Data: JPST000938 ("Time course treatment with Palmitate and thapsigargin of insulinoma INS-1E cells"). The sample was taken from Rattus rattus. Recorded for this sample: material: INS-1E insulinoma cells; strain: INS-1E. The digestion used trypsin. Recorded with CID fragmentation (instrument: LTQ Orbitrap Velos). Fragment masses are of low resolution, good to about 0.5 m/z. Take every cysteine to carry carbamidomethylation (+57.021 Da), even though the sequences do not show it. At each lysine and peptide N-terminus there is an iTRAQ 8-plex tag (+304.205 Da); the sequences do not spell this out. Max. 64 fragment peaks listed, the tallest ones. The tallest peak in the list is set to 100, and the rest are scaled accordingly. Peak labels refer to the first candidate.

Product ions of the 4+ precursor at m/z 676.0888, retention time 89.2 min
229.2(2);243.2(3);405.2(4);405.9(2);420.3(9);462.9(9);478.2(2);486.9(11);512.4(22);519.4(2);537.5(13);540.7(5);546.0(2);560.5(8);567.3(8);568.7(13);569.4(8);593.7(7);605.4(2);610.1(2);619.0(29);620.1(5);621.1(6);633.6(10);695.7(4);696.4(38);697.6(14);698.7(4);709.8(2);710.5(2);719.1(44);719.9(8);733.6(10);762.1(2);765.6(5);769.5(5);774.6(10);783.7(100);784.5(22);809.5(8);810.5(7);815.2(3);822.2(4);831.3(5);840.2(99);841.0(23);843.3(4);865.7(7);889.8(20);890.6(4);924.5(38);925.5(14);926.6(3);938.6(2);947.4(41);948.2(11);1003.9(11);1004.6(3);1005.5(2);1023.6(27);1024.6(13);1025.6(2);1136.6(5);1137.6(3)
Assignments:
605.4 y4+
486.9 y7++ +TEH
537.5 y8++ +T
619.0 y9++ +Y
719.1 y11++ +EA
783.7 y12++ +E
840.2 y13++ +L
889.8 y14++ +V
947.4 y15++ +D
1003.9 y16++ +L
420.3 b1+ +D
567.3 b2+ +F
696.4 b3+ +E
809.5 b4+ +L
924.5 b5+ +D
462.9 b5++
1023.6 b6+ +V
512.4 b6++
1136.6 b7+ +L
633.6 b8++ +E
733.6 b10++ +EA
865.7 b12++ +YT
774.6 y12-H2O++
697.6 b3+ 13C
925.5 b5+ 13C
1024.6 b6+ 13C
1137.6 b7+ 13C
Candidates, best first:
1. DFELDVLEEAYTTEHW(+31.99)LVR, favoured
Neutral mass: 2700.326 Da